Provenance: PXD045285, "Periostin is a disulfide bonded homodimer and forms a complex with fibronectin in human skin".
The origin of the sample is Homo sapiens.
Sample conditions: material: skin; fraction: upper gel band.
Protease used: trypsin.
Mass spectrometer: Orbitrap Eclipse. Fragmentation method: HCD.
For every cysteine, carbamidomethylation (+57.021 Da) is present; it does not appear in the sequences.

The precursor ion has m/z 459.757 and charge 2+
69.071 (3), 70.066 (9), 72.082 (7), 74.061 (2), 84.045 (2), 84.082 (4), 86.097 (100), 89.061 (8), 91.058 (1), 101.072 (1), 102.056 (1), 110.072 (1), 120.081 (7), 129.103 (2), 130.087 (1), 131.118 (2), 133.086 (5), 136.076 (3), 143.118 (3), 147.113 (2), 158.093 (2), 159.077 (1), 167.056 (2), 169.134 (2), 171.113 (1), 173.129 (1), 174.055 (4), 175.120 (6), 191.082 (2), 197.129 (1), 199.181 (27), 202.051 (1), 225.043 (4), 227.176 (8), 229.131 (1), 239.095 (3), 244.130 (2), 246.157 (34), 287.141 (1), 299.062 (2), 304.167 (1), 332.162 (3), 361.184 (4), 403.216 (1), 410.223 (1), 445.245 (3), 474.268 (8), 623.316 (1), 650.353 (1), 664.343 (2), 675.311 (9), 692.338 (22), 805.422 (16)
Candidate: ILW[Dioxidation]IDAR (strong)
Modifications: dioxidation on W3
Cleavages seen: 6 of 6
Protein's organism: Homo sapiens
Neutral mass: 917.499 Da
Explained peaks:
69.071 3 unassigned
70.066 9 unassigned
72.082 7 unassigned
74.061 2 unassigned
84.045 2 unassigned
84.082 4 unassigned
86.097 100 imm L/I
89.061 8 unassigned
91.058 1 unassigned
101.072 1 unassigned
102.056 1 unassigned
110.072 1 unassigned
120.081 7 unassigned
129.103 2 unassigned
130.087 1 unassigned
131.118 2 unassigned
133.086 5 unassigned
136.076 3 unassigned
143.118 3 unassigned
147.113 2 unassigned
158.093 2 y1-NH3
159.077 1 unassigned
167.056 2 unassigned
169.134 2 unassigned
171.113 1 unassigned
173.129 1 unassigned
174.055 4 unassigned
175.120 6 y1
191.082 2 unassigned
197.129 1 unassigned
199.181 27 a2
202.051 1 unassigned
225.043 4 unassigned
227.176 8 b2
229.131 1 y2-NH3
239.095 3 unassigned
244.130 2 unassigned
246.157 34 y2
287.141 1 unassigned
299.062 2 unassigned
304.167 1 LW[Dioxidation]-CO internal
332.162 3 LW[Dioxidation] internal
361.184 4 y3
403.216 1 y6++
410.223 1 unassigned
445.245 3 b3
474.268 8 y4
623.316 1 unassigned
650.353 1 unassigned
664.343 2 unassigned
675.311 9 y5-NH3
692.338 22 y5
805.422 16 y6